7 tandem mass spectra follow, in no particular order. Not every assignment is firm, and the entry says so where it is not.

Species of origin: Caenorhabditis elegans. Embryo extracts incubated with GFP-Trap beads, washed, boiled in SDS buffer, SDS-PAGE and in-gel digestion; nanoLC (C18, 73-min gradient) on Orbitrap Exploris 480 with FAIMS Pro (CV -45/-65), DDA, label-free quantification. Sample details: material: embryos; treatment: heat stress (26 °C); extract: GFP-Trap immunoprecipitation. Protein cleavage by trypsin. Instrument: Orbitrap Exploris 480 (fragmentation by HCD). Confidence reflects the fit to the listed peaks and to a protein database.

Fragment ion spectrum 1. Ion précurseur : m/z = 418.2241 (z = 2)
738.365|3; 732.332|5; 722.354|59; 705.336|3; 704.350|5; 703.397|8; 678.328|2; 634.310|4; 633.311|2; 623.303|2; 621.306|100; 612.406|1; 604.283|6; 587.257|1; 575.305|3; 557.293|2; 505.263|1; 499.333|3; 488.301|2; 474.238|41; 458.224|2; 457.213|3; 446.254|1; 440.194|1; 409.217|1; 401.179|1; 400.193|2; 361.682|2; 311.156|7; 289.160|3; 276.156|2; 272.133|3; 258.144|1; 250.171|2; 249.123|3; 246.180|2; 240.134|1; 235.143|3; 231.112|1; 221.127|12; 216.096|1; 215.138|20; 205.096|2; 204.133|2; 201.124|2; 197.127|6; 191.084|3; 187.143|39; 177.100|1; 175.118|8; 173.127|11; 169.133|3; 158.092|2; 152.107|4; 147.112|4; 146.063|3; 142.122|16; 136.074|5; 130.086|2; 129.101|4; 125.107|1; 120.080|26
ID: ITFGQNR
ID confidence: fairly confident
Marked peaks:
- 120.08: imm F
- 158.09: y1-NH3+
- 175.12: y1+
- 177.10: int. FG-CO
- 187.14: a2+
- 197.13: b2-H2O+
- 205.10: int. FG
- 215.14: b2+
- 221.13: int. TF-CO
- 231.11: int. TF-H2O
- 249.12: int. TF
- 272.13: y2-NH3+
- 289.16: y2+
- 311.16: y5++
- 361.68: y6++
- 400.19: y3-NH3+
- 409.22: prec-H2O++
- 457.21: y4-NH3+
- 474.24: y4+
- 604.28: y5-NH3+
- 621.31: y5+
- 704.35: y6-H2O+
- 722.35: y6+

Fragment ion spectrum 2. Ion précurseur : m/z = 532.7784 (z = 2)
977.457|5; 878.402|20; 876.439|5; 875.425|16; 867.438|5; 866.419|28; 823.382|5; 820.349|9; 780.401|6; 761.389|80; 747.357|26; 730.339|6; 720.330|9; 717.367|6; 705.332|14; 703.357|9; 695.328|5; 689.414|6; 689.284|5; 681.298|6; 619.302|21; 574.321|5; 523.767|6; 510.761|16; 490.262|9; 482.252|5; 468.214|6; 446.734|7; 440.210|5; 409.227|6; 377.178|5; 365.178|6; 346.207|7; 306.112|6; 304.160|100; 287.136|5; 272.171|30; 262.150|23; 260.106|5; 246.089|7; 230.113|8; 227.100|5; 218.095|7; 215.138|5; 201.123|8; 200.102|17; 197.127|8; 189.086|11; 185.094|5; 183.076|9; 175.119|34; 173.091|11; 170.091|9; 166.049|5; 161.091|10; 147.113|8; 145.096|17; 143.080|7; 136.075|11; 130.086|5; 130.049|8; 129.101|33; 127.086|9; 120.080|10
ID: TAGIFRDER
ID confidence: leaning
Marked peaks:
- 120.08: imm F
- 145.10: a2+
- 173.09: b2+
- 175.12: y1+
- 230.11: b3+
- 287.14: y2-NH3+
- 304.16: y2+
- 446.73: y7++
- 482.25: y8++
- 490.26: b5+
- 523.77: prec-H2O++
- 705.33: y5-NH3+
- 761.39: b7+
- 875.43: y7-NH3+

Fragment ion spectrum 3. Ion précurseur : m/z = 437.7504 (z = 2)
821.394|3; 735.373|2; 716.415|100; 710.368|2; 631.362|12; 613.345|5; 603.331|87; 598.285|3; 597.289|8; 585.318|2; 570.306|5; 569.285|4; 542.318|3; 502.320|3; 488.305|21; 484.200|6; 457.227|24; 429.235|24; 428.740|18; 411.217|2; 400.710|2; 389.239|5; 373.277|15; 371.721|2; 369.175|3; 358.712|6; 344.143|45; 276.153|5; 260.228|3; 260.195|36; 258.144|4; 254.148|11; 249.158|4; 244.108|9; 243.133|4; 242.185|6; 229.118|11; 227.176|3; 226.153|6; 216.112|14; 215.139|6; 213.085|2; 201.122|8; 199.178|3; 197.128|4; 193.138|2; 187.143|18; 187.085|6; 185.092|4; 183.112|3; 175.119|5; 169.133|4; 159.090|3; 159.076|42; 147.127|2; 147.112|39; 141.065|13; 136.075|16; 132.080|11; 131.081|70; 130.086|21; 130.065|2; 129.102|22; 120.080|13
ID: GTLDDILK
ID confidence: fairly confident
Marked peaks:
- 129.10: y1-H2O+
- 130.09: y1-NH3+
- 131.08: a2+
- 141.07: b2-H2O+
- 147.11: y1+
- 159.08: b2+
- 187.14: int. TL-CO
- 197.13: int. TL-H2O
- 199.18: int. IL-CO
- 201.12: int. LD-CO
- 215.14: int. TL
- 227.18: int. IL
- 229.12: int. LD
- 242.19: y2-H2O+
- 254.15: b3-H2O+
- 260.20: y2+
- 344.14: int. LDD
- 358.71: y6++
- 369.18: b4-H2O+
- 373.28: y3+
- 428.74: prec-H2O++
- 429.24: prec-NH3++
- 457.23: int. LDDI
- 484.20: b5-H2O+
- 488.31: y4+
- 585.32: y5-H2O+
- 597.29: b6-H2O+
- 603.33: y5+
- 710.37: b7-H2O+
- 716.42: y6+

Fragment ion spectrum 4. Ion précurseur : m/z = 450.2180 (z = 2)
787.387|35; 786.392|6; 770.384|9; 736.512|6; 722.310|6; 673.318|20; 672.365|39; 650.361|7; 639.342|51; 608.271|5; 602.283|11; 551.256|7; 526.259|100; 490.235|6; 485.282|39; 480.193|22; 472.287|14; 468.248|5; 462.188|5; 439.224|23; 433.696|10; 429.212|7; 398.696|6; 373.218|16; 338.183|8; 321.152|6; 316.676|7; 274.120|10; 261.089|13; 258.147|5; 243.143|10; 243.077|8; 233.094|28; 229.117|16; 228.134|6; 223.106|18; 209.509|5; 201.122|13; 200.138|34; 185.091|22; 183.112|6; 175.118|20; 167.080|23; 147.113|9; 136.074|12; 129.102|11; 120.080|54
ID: EMISTYR
ID confidence: confident
Marked peaks:
- 136.07: imm Y
- 175.12: y1+
- 233.09: a2+
- 243.08: b2-H2O+
- 261.09: b2+
- 321.15: y2-NH3+
- 338.18: y2+
- 439.22: y3+
- 526.26: y4+
- 639.34: y5+
- 770.38: y6+

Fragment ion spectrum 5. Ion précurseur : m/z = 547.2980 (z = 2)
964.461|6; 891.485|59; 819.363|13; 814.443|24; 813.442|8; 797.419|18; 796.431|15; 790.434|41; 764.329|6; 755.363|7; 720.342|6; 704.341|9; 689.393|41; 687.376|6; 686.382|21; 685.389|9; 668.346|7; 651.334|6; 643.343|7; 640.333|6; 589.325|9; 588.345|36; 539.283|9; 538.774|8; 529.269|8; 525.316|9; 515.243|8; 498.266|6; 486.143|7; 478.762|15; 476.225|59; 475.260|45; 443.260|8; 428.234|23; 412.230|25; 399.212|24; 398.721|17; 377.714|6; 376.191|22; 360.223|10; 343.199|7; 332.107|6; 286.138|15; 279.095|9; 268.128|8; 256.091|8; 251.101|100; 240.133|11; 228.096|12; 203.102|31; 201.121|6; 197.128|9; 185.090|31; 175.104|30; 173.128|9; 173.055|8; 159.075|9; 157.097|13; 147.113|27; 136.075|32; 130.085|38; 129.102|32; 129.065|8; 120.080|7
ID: TTTTTLVSNR
ID confidence: confident
Marked peaks:
- 185.09: b2-H2O+
- 203.10: b2+
- 286.14: b3-H2O+
- 376.19: y3+
- 475.26: y4+
- 538.77: prec-NH3++
- 588.35: y5+
- 689.39: y6+
- 790.43: y7+
- 891.49: y8+

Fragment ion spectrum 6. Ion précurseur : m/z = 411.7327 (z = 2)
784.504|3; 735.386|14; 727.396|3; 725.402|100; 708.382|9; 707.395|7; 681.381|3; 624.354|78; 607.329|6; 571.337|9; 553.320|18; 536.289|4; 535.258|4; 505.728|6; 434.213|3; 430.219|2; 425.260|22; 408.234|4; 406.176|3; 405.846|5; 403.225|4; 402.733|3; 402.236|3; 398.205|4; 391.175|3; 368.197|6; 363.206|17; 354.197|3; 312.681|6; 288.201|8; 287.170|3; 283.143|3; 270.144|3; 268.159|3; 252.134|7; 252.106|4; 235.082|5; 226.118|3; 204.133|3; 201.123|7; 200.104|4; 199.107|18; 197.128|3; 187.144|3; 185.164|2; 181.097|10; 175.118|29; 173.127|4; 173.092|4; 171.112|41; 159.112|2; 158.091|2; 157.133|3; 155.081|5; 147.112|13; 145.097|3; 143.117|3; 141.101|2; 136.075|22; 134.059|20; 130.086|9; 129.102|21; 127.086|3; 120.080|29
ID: none found

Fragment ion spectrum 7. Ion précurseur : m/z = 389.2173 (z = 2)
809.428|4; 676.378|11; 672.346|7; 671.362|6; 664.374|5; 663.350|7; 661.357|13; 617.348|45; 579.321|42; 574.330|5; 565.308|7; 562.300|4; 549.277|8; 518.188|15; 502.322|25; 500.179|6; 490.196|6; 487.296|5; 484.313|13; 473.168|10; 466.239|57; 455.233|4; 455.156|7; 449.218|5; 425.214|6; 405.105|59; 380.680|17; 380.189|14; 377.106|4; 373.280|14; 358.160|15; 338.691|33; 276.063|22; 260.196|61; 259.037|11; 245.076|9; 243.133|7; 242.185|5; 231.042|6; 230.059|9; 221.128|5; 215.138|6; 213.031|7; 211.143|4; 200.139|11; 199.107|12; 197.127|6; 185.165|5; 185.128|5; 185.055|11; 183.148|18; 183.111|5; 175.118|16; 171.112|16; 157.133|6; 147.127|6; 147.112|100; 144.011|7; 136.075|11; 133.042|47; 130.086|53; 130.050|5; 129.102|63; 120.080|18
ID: unknown